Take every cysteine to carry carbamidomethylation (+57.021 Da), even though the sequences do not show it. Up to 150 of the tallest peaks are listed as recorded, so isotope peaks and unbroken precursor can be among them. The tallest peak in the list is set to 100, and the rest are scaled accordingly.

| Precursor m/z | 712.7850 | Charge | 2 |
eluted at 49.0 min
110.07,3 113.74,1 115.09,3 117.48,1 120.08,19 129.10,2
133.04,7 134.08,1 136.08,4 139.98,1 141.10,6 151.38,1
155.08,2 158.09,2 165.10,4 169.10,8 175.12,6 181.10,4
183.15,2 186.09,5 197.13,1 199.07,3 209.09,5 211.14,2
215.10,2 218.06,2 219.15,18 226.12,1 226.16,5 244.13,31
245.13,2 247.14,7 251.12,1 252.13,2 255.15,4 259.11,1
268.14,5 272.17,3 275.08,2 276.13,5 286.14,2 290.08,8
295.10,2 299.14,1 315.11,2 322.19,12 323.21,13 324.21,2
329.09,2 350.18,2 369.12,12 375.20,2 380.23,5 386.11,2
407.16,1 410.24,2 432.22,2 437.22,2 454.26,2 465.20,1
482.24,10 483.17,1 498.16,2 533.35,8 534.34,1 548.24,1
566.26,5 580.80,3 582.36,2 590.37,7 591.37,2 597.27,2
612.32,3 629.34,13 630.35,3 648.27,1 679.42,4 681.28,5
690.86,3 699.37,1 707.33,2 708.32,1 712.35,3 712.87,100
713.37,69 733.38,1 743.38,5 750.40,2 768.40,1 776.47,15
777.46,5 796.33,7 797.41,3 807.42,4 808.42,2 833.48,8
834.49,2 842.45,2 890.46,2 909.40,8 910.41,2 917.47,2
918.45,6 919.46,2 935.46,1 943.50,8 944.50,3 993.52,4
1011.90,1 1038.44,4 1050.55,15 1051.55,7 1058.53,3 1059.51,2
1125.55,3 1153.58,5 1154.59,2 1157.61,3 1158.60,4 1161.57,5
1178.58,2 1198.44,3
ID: EPCELDDEDFR [very strong]
Modifications: only the fixed ones
Monoisotopic mass: 1423.5562 Da
Error: -0.5 ppm
Matched intensity: 14%
Bond coverage: 7 of 10
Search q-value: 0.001
Organism: Homo sapiens
Specificity: one end was not made by the enzyme
Explained peaks: 120.08 immonium F; 133.04 immonium C(cam); 158.09 y1-17; 175.12 y1; 209.09 b2-18; 322.19 y2; 369.12 b3-18; 437.22 y3; 498.16 b4-18; 548.24 y4-18; 566.26 y4; 681.28 y5; 909.40 y7; 910.41 y7 iso1; 1038.44 y8

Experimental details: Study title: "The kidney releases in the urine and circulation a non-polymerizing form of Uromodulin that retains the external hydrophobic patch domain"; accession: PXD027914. The analysed material came from Homo sapiens. Cleaved with trypsin. Fragmentation method: HCD.